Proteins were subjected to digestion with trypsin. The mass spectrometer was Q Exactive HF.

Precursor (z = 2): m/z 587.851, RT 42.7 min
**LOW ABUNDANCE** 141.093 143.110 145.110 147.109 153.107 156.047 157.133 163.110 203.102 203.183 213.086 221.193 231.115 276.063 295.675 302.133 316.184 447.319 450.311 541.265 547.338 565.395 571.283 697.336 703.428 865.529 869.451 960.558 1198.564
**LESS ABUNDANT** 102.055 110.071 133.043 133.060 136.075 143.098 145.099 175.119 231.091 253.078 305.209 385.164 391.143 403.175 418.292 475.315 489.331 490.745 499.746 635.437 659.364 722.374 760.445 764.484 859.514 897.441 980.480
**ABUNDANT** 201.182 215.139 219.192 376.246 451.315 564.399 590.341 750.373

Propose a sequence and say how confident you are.
1) [iTRAQ8plex]-IAVDGVTPV (99%)

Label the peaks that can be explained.
y2 at 215.139, y3 at 316.184, b1 at 418.292, b2 at 489.331, b4 at 703.428, b5 at 760.445, b6 at 859.514, b7 at 960.558, whole tag at 305.209